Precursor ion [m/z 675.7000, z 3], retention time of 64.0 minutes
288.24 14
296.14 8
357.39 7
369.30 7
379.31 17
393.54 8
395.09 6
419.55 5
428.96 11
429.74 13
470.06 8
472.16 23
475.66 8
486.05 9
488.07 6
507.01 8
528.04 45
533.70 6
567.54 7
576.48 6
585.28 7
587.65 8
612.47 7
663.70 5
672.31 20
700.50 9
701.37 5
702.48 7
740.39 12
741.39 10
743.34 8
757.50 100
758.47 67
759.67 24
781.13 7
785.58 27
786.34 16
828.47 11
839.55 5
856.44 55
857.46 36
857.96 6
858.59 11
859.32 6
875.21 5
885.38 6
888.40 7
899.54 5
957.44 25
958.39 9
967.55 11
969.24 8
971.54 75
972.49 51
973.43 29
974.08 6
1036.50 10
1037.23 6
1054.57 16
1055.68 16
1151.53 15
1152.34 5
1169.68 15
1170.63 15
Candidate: SLREWLADPTVGNNAIIR
Probability: 99%
Modified residues: none | Monoisotopic mass: 2024.0803 Da | Matched intensity: 56% | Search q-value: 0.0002 | Protein: Coatomer subunit epsilon-1 (At1g30630, Q9SA78) | Position in protein: 93-110 | Taxon: Arabidopsis thaliana | Observed mass: 2024.078 Da | Peptide ends: one end was not made by the enzyme | Residues the ladder does not order: S1-R3, E4-W5, A7-D8, T10-V11, A15-I16, I17-R18
Assigned peaks:
288.24,y2
472.16,y4
700.50,y6
757.50,y7
379.31,y7^2+
957.44,y9
1054.57,y10
528.04,y10^2+
357.39,b3
672.31,b5
785.58,b6
393.54,b6^2+
971.54,b8
740.39,y7-NH3
828.47,a7
428.96,b7^2+ or y8^2+
856.44,y8 or b7
1151.53,b10-H2O or y11-H2O
1169.68,y11 or b10
701.37,y6 13C
958.39,y9 13C
972.49,b8 13C

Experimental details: The specimen is from Arabidopsis thaliana. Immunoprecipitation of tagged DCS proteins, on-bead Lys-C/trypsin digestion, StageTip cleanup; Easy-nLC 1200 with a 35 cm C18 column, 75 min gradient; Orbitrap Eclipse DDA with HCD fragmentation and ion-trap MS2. Proteins were cut into peptides with trypsin. Which fragmentation method? HCD. Low-resolution MS/MS; allow 0.5 m/z on fragment masses.